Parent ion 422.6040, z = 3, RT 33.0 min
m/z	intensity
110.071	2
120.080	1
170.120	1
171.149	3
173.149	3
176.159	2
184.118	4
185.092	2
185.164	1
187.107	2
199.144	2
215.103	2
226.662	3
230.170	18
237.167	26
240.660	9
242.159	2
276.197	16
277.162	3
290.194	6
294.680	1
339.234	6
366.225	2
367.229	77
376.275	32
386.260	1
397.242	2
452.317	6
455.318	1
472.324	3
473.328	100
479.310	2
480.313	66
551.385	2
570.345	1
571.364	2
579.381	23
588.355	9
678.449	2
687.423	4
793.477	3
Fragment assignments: 376.275 = y1 +K(tmt) | 473.328 = y2 +P | 237.167 = y2++ | 588.355 = y3 +D | 294.680 = y3++ | 687.423 = y4 +V | 367.229 = b1 +(tmt)-H | 184.118 = b1++ | 480.313 = b2 +I | 240.660 = b2++ | 579.381 = b3 +V | 290.194 = b3++ | 678.449 = b4 +V | 793.477 = b5 +D | 397.242 = b5++ | 455.318 = y2-H2O | 570.345 = y3-H2O | 339.234 = a1 | 452.317 = a2 | 551.385 = a3 | 171.149 = int VV-CO | 187.107 = int VD-CO | 199.144 = int VV | 215.103 = int VD | 110.071 = immonium H | 230.170 = cleaved tag
Interpretation: (tmt)-HIVVDPK(tmt)
Est. probability: 99%
Modified residues: a TMT 6/10/11-plex tag on the N-terminus and a TMT 6/10/11-plex tag on K7 | Theoretical neutral mass: 1264.7909 Da | Backbone bonds with an ion: 6 of 6 | Neutral mass: 1264.790 Da

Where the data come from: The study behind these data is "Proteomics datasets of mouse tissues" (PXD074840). The sample was obtained from Mus musculus. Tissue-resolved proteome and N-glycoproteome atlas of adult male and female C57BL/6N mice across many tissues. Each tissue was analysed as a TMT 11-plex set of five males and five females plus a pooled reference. Tissue lysis in RIPA, acetone precipitation, trypsin digestion, TMT11plex labelling, ZIC-HILIC glycopeptide enrichment; Vanquish Neo nanoLC, Orbitrap Exploris 240, DDA stepped HCD. Experimental condition: strain: C57BL/6N; sex: male and female mixed in TMT set. For digestion, trypsin was used. Fragment spectra were generated by HCD and measured on Orbitrap Exploris 240.